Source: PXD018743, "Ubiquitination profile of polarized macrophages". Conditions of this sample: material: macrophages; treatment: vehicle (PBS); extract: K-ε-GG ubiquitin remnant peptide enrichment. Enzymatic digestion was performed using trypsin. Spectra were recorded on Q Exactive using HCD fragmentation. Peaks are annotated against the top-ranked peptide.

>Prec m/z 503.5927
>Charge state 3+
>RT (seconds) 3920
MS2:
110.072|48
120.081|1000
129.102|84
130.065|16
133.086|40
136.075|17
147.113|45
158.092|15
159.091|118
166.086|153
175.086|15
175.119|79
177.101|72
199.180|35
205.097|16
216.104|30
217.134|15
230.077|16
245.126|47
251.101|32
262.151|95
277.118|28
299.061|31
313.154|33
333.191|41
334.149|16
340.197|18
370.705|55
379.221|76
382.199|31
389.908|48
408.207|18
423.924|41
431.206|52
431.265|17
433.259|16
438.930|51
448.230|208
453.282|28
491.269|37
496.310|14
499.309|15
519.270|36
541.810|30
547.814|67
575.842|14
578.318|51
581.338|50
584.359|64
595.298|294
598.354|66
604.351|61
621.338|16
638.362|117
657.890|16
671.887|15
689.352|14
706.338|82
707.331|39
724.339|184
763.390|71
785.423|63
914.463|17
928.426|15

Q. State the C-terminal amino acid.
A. Arginine (R).

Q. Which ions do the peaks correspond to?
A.
* 175.119 = y1
* 262.151 = y2
* 448.230 = y3
* 595.298 = y4
* 724.339 = y5
* 928.426 = y7
* 340.197 = b2
* 453.282 = b3
* 581.338 = b4
* 638.362 = b5
* 785.423 = b6
* 914.463 = b7
* 158.092 = y1-NH3
* 245.126 = y2-NH3
* 431.206 = y3-NH3
* 216.104 = y3-NH3^2
* 621.338 = b5-NH3
* 177.101 = internal GF-CO
* 205.097 = internal GF
* 277.118 = internal FE
* 120.081 = immonium F
* 159.091 = immonium W

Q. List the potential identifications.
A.
1) PK(gg)LQGFEFWSR - almost certain

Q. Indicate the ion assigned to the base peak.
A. Ion: immonium F. m/z: 120.081. Corresponds to the immonium ion of phenylalanine.

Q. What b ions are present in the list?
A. b2, b3, b4, b5, b6 and b7.